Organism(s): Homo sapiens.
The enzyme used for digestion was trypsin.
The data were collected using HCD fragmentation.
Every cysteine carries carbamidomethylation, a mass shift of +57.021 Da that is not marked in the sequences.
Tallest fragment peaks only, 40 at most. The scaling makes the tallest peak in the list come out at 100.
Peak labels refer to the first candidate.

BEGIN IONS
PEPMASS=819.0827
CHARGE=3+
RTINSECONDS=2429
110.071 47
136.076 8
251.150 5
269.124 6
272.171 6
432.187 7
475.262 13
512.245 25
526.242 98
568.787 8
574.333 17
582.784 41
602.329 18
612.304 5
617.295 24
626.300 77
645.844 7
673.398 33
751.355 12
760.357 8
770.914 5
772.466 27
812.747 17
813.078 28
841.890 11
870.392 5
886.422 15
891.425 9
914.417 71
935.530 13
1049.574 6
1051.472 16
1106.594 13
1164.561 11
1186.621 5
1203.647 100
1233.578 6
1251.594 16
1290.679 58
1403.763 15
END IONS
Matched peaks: 475.26: y4; 574.33: y5 +V; 673.40: y6 +V; 772.47: y7 +V; 935.53: y8 +Y; 1049.57: y9 +N; 1106.59: y10 +G; 1203.65: y11 +P; 602.33: y11^2+; 1290.68: y12 +S; 645.84: y12^2+; 1403.76: y13 +L; 770.91: y14^2+ +H; 751.36: b6; 914.42: b7 +Y; 1051.47: b8 +H; 526.24: b8^2+; 1164.56: b9 +L; 582.78: b9^2+; 1251.59: b10 +S; 626.30: b10^2+; 760.36: b13^2+ +PGN; 841.89: b14^2+ +Y; 891.43: b15^2+ +V; 1186.62: y11-NH3; 1233.58: b10-H2O; 617.30: b10-H2O^2+; 886.42: a7; 812.75: parent-H2O^3+; 813.08: parent-NH3^3+; 251.15: internal HL; 269.12: internal PGN; 432.19: internal PGNY; 110.07: immonium H; 136.08: immonium Y
Sequence: RNFTMTYHLSPGNYVVVAQTR selected as M+1 (90%)
PTMs: none; Chemical formula: C109H168N32O31S; Calculated monoisotopic mass: 2453.2274 Da; Intensity explained: 95%; Cleavages seen: 12 of 20; Protein: Calpain-13 (CAPN13, Q6MZZ7); Protein's organism: Homo sapiens